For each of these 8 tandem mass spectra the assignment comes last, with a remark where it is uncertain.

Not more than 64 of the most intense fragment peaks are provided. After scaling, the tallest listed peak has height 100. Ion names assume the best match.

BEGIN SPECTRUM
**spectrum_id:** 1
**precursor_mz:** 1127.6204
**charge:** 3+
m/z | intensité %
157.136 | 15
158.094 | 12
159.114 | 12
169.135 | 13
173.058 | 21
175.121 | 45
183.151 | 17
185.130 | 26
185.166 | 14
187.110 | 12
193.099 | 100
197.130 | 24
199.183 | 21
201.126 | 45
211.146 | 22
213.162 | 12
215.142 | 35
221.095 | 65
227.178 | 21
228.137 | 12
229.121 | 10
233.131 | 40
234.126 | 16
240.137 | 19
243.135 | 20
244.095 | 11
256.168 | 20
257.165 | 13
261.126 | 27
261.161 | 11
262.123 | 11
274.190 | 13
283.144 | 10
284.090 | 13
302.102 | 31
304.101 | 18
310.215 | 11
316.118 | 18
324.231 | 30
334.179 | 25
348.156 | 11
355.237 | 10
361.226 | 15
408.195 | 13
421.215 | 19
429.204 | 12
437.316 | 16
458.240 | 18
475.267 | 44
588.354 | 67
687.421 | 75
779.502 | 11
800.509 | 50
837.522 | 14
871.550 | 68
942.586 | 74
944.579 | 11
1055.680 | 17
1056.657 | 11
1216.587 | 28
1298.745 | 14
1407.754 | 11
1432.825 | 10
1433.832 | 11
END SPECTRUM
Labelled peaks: -
Proposed peptides: not identified

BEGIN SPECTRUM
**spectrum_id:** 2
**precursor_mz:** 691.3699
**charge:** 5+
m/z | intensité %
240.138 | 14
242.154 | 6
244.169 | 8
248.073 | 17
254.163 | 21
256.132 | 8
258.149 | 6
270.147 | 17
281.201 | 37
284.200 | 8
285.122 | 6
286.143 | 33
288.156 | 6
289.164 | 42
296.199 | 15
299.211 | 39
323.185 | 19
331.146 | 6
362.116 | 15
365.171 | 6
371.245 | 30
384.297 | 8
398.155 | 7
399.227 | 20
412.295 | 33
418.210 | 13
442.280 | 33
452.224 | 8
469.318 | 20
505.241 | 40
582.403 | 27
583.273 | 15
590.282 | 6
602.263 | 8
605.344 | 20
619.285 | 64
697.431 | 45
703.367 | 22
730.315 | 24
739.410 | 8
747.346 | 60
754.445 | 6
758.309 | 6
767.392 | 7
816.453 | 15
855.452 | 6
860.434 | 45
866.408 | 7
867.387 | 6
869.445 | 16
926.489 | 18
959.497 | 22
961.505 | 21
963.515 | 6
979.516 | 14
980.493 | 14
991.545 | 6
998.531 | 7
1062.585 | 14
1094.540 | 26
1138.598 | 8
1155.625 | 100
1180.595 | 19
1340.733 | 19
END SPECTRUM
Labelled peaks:
289.164	y3+
418.210	y4+
505.241	y5+
619.285	y6+
747.346	y7+
860.434	y8+
959.497	y9+
1155.625	y11+
1340.733	y13+
739.410	y14++
869.445	y16++
961.505	y18++
299.211	b3+
412.295	b4+
469.318	b5+
582.403	b6+
697.431	b7+
602.263	y6-NH3+
730.315	y7-NH3+
365.171	y7-H2O++
1138.598	y11-NH3+
281.201	b3-H2O+
384.297	a4+
242.154	int. IQ
248.073	int. SC(+57.02)
284.200	int. IIG
286.143	int. GID
296.199	int. PVV
323.185	int. HGK
331.146	int. C(+57.02)VA
362.116	int. NSC(+57.02)
398.155	int. MEH
399.227	int. IGID
452.224	int. EHGK
Proposed peptides:
- GKIIGIDLGTTNSC(+57.02)VAIMEHGKPVVIQNSEGGR via the M+2 peak 0.70
- GKIIGIDLGTTN(+0.98)SC(+57.02)VAIMEHGKPVVIQNSEGGR via the M+1 peak 0.25
Deamidation and a 13C precursor both add about 1 Da.

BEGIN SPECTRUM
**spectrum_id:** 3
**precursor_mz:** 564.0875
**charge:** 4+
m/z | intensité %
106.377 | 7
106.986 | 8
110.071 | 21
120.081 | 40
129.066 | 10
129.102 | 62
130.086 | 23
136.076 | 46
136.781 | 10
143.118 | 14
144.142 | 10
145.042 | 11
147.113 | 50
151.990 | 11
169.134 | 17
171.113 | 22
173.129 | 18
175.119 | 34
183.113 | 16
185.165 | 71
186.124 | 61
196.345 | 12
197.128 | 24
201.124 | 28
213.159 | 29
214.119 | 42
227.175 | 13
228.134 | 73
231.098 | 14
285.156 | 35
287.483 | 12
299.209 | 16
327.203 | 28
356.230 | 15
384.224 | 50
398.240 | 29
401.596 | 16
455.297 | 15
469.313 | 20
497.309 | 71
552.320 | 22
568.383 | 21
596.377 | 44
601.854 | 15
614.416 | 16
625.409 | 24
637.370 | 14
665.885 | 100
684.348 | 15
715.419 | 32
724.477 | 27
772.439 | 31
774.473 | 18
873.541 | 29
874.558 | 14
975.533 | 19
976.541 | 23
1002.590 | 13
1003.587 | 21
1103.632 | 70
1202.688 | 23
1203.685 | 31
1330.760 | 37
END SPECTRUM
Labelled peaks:
147.113	y1+
774.473	y6+
873.541	y7+
1002.590	y8+
1103.632	y9+
552.320	y9++
601.854	y10++
637.370	y11++
1330.760	y12+
665.885	y12++
715.419	y13++
772.439	y14++
213.159	b2+
327.203	b4+
497.309	b6+
596.377	b7+
129.102	y1-H2O+
130.086	y1-NH3+
185.165	a2+
299.209	a4+
469.313	a6+
568.383	a7+
129.066	int. GA
143.118	int. VA-CO
171.113	int. VA
173.129	int. VT-CO
183.113	int. VT-H2O
186.124	int. NV-CO
201.124	int. VT
214.119	int. NV
228.134	int. IN
231.098	int. TE
285.156	int. GGVA
384.224	int. INVG
398.240	int. AVIN
874.558	y7+ M+1
1003.587	y8+ M+1
Proposed peptides:
- LVGGVAVINVGAVTEVELKEKK via the M+1 peak 0.90

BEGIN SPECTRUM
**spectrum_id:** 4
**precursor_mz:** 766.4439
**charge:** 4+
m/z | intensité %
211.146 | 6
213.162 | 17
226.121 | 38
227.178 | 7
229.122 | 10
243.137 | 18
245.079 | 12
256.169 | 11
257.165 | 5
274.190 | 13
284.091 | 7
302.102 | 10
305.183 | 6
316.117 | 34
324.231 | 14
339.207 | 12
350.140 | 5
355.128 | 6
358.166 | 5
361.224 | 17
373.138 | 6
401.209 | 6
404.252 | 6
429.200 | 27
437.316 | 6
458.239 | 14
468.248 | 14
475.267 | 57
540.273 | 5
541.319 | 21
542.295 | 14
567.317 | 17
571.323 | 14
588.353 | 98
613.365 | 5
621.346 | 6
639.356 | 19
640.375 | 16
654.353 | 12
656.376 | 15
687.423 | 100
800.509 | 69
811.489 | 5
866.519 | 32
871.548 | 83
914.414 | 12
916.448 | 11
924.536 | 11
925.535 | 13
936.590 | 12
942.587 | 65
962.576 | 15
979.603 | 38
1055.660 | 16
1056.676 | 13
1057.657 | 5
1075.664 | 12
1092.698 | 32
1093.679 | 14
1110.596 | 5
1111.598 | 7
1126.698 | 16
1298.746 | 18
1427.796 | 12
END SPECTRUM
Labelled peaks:
274.190	y2+
361.224	y3+
475.267	y4+
588.353	y5+
687.423	y6+
800.509	y7+
871.548	y8+
942.587	y9+
1055.660	y10+
1126.698	y11+
1298.746	y13+
1427.796	y14+
656.376	b6+
866.519	b8+
979.603	b9+
1092.698	b10+
257.165	y2-NH3+
458.239	y4-NH3+
571.323	y5-NH3+
925.535	y9-NH3+
639.356	b6-NH3+
962.576	b9-NH3+
1075.664	b10-NH3+
227.178	a2+
211.146	int. PL
213.162	int. LV
229.122	int. DI
243.137	int. IE
245.079	int. ED
256.169	int. ALA
284.091	int. EGD-H2O
302.102	int. EGD
316.117	int. AED
324.231	int. PLL
358.166	int. EDI
373.138	int. EGDA
429.200	int. IAED
437.316	int. PLLI
1056.676	y10+ M+1
Proposed peptides:
- (+42.01)-VLGTN(+0.98)KPLLIIAEDIEGDALAALVLNSVR via the M+2 peak 0.98

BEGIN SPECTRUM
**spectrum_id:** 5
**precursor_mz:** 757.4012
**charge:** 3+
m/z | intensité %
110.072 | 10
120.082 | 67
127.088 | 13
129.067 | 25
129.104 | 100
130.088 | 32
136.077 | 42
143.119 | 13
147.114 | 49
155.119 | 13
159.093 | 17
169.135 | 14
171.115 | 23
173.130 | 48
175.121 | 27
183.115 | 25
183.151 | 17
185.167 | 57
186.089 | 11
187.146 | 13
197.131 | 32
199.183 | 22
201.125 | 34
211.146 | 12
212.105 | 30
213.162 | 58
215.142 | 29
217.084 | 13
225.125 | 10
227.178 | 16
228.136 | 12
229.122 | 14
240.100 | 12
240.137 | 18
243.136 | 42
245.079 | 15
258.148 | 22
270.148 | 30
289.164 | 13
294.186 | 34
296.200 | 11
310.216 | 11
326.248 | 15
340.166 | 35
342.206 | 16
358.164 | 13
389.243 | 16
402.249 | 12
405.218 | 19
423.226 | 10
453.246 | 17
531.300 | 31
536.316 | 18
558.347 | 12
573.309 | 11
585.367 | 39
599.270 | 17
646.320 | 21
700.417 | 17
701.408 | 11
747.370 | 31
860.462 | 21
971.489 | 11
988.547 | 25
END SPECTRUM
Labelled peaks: -
Proposed peptides: not identified

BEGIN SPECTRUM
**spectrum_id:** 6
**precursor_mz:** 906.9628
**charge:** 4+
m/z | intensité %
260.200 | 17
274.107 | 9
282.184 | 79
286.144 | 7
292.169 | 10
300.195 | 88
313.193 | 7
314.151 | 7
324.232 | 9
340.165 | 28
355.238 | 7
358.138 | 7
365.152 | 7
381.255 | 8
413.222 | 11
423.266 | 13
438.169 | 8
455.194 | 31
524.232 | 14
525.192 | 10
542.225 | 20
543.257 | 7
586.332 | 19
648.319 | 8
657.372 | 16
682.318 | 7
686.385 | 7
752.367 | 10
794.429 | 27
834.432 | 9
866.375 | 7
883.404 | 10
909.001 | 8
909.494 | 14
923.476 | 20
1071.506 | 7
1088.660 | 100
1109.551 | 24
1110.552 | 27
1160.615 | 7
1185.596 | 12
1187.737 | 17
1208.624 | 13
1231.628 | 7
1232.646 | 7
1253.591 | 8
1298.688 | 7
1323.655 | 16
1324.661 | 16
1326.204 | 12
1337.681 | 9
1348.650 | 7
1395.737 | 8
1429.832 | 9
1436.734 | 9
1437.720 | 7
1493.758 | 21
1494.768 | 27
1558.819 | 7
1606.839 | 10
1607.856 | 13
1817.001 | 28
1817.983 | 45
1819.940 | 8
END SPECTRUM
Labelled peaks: -
Proposed peptides: unidentified

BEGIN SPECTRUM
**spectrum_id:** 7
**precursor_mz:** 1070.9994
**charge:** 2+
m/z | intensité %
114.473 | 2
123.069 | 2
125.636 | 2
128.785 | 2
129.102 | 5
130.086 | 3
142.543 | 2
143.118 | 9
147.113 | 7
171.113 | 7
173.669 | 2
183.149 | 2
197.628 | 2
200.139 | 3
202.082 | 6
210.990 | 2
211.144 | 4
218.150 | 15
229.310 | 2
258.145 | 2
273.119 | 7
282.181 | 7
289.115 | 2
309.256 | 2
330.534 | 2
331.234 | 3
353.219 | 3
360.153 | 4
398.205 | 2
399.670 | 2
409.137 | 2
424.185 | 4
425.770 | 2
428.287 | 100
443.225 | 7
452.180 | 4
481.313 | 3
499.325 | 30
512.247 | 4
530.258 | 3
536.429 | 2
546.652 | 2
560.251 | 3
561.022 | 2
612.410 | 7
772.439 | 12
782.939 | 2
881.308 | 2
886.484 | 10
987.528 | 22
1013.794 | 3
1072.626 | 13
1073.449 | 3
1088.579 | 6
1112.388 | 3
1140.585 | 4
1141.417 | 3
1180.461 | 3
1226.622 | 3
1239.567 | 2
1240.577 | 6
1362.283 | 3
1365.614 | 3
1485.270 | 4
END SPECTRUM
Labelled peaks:
147.113	y1+
218.150	y2+
331.234	y3+
428.287	y4+
499.325	y5+
612.410	y6+
772.439	y7+
886.484	y8+
987.528	y9+
1088.579	y10+
129.102	y1-H2O+
130.086	y1-NH3+
200.139	y2-H2O+
143.118	int. AV-CO
171.113	int. AV
183.149	int. PL-CO
202.082	int. SN
211.144	int. PL
258.145	int. AVS
273.119	int. SNA
282.181	int. LAP
353.219	int. APLA
Proposed peptides:
- (+42.01)-LKAVSNAS(+79.97)C(+57.02)TTNC(+57.02)LAPLAK 0.55
- (+42.01)-LKAVS(+79.97)NASC(+57.02)TTNC(+57.02)LAPLAK 0.25
- (+42.01)-LKAVSNASC(+57.02)T(+79.97)TNC(+57.02)LAPLAK 0.05
The site of the modification is ambiguous.

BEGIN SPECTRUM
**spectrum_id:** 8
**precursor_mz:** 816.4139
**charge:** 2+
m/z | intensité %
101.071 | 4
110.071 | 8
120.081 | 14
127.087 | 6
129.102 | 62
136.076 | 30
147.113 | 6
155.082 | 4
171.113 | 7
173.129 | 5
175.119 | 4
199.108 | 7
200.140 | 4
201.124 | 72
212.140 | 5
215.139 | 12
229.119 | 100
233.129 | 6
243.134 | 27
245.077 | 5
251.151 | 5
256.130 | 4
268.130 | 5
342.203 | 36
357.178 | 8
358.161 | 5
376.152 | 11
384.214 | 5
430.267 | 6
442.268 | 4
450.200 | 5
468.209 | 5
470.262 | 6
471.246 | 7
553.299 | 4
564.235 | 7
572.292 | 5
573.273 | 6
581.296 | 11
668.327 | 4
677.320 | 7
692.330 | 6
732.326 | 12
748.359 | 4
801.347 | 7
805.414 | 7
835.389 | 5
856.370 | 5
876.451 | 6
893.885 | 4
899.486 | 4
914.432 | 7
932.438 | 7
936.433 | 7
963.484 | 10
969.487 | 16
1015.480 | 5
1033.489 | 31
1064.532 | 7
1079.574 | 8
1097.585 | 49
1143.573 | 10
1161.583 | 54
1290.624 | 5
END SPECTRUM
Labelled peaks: -
Proposed peptides: unidentified

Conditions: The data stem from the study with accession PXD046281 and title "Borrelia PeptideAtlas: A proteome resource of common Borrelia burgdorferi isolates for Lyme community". Species of origin: Borreliella burgdorferi.